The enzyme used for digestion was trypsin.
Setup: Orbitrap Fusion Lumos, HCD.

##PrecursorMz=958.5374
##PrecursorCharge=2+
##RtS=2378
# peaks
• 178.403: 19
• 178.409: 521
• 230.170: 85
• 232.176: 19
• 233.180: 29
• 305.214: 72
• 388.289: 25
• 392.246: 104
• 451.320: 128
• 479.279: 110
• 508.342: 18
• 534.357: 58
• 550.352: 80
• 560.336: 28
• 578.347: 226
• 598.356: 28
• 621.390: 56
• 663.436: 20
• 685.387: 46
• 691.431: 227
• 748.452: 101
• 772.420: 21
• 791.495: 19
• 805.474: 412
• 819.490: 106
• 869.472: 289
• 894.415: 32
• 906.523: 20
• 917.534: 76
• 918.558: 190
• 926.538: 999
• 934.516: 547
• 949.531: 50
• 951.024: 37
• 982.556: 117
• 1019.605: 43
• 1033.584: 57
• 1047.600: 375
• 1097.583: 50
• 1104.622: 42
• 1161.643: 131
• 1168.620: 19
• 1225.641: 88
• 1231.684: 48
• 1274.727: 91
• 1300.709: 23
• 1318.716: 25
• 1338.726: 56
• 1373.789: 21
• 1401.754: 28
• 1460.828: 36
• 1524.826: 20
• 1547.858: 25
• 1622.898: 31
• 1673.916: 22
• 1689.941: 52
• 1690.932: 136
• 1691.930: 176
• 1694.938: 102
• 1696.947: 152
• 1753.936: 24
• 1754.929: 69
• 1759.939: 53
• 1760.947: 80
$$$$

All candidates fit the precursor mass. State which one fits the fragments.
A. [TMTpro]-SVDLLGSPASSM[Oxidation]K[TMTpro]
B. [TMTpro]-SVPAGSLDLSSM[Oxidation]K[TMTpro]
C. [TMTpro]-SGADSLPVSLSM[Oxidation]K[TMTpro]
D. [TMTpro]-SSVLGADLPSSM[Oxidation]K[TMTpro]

(D)
A count of matched b and y ions gives 8 for A, 8 for B, 7 for C and 21 for D.

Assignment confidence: 0.99
Peak identities: 305.21 -> cleaved tag | 392.25 -> b1 | 451.32 -> y1 | 479.28 -> b2 | 534.36 -> y2-CH4SO | 550.35 -> a3 | 560.34 -> b3-H2O | 578.35 -> b3 | 598.36 -> y2 | 621.39 -> y3-CH4SO | 663.44 -> a4 | 685.39 -> y3 | 691.43 -> b4 | 748.45 -> b5 | 772.42 -> y4 | 791.50 -> a6 | 805.47 -> y5-CH4SO | 819.49 -> b6 | 869.47 -> y5 | 906.52 -> a7 | 918.56 -> y6-CH4SO | 926.54 -> parent-CH4SO 2+ | 934.52 -> b7 | 949.53 -> parent-H2O 2+ | 982.56 -> y6 | 1019.61 -> a8 | 1033.58 -> y7-CH4SO | 1047.60 -> b8 | 1097.58 -> y7 | 1104.62 -> y8-CH4SO | 1161.64 -> y9-CH4SO | 1168.62 -> y8 | 1225.64 -> y9 | 1231.68 -> b10 | 1274.73 -> y10-CH4SO | 1300.71 -> b11-H2O | 1318.72 -> b11 | 1338.73 -> y10 | 1373.79 -> y11-CH4SO | 1401.75 -> b12-CH4SO | 1460.83 -> y12-CH4SO | 1524.83 -> y12